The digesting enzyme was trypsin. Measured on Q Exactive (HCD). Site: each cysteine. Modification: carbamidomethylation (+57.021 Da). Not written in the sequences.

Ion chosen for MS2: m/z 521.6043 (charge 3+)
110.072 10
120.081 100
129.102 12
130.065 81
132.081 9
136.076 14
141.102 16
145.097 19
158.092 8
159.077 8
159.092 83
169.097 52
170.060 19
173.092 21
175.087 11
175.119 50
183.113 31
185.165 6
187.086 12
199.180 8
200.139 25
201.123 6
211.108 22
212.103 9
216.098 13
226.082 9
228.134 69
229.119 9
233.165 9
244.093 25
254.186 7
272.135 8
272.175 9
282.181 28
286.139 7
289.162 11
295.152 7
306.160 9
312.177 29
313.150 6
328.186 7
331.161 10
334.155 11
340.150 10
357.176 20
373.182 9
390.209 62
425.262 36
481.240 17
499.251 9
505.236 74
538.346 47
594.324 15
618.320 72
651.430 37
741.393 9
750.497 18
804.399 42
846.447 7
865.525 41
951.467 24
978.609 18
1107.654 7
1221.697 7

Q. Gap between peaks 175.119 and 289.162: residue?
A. The gap amounts to 114.043; the matching residue is asparagine (N) at residue mass 114.043.

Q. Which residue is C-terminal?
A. R, arginine.

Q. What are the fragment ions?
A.
120.081 → imm. F
141.102 → internal-PA-CO
145.097 → a2
158.092 → y1-NH3
159.077 → internal-TG
159.092 → imm. W
169.097 → internal-PA
173.092 → b2
175.119 → y1
201.123 → internal-LD-CO
212.103 → b3-H2O
216.098 → internal-TN
229.119 → internal-LD
272.135 → y2-NH3
282.181 → internal-PAI
289.162 → y2
306.160 → internal-FW-CO
313.150 → b4-H2O
331.161 → b4
334.155 → internal-FW
357.176 → internal-TGTP
373.182 → y3-NH3
390.209 → y3
481.240 → b6-H2O
499.251 → b6
505.236 → y4
594.324 → b7-H2O
618.320 → y5
741.393 → b8-H2O
804.399 → y6
951.467 → y7

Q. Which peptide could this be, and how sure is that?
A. ATGTPAIFWLDTNR
Estimated confidence: almost certain
Probably co-isolated: LNINEIDVLLIHR/3 at m/z 521.31, with b2 228.134, y2 312.177, y3 425.262, y4 538.346, y5 651.430, y6 750.497, y7 865.525, y8 978.609, y9 1107.654, y10 1221.697